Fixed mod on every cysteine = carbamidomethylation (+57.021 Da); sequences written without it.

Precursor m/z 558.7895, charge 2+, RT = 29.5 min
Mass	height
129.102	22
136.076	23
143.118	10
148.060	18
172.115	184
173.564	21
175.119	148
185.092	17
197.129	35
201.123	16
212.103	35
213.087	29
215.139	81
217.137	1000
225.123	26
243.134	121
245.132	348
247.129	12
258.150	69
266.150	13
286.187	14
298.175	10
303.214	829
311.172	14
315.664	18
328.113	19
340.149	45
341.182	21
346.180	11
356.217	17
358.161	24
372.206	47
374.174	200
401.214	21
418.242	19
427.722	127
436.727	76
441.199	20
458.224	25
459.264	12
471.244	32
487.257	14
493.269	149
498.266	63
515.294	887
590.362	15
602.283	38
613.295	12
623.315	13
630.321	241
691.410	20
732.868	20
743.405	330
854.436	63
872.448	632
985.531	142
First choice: MLELDPDKR - confident
Modified residues: none
Elemental formula: C47H81N13O16S
Calculated mass: 1115.5645 Da
Mass error: -0.0 ppm
Explained intensity: 92%
Bond coverage: 8 of 8
Precursor neutral mass: 1115.564 Da
Order not fixed by the main ion series: none
Ions assigned: 175.119: y1 +R | 303.214: y2 +K | 418.242: y3 +D | 515.294: y4 +P | 258.150: y4++ | 630.321: y5 +D | 315.664: y5++ | 743.405: y6 +L | 372.206: y6++ | 872.448: y7 +E | 436.727: y7++ | 985.531: y8 +L | 493.269: y8++ | 245.132: b2 +ML | 374.174: b3 +E | 487.257: b4 +L | 602.283: b5 +D | 286.187: y2-NH3 | 401.214: y3-NH3 | 498.266: y4-NH3 | 613.295: y5-NH3 | 854.436: y7-H2O | 427.722: y7-H2O++ | 217.137: a2 | 346.180: a3 | 459.264: a4 | 185.092: int(DP-CO) | 213.087: int(DP) | 215.139: int(LE-CO) | 225.123: int(LE-H2O) | 243.134: int(LE) | 328.113: int(DPD) | 340.149: int(ELD-H2O) | 341.182: int(PDK) | 356.217: int(LEL) | 358.161: int(ELD) | 441.199: int(LDPD) | 471.244: int(LELD)

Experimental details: The peptides come from proteins digested with trypsin. Run on Orbitrap Fusion.